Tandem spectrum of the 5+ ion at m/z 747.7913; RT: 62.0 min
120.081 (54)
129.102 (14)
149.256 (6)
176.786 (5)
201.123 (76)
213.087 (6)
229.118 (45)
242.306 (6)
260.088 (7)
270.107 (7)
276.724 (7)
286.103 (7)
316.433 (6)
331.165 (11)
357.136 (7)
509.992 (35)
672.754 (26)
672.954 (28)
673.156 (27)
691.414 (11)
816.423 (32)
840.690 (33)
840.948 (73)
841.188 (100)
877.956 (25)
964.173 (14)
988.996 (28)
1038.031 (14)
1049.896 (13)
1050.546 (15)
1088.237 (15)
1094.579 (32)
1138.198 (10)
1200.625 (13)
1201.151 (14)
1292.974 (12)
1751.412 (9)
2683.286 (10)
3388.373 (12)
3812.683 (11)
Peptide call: DLFPDGSISSSTKLVLVNMVYFKGQWDREFKK [90%]
Molecular formula: C172H264N42O49S; Theoretical neutral mass: 3733.9178 Da; Mass error: +0.6 ppm; Intensity explained: 46%; Bonds covered: 8 of 31; From protein: Serpin B13 (SERPINB13, Q9UIV8); Species: Homo sapiens; Precursor neutral mass: 3733.920 Da; Stretches of unproven order: D1-L2, G6-I8, S9-V15, V17-V20, Y21-K32
What each peak is: 201.123 a2; 120.081 imm F; 229.118 b2; 816.423 y12(2+); 1094.579 y17(2+); 672.954 y29(5+) M+1; 673.156 y29(5+) M+2; 672.754 y29(5+); 1088.237 y28(3+); 964.173 y24(3+); 1038.031 y16(2+); 129.102 y1-H2O; 1049.896 y27(3+); 260.088 int DGS; 270.107 int PDG

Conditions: Species: Homo sapiens. Protein cleavage by trypsin. Fragmentation | HCD.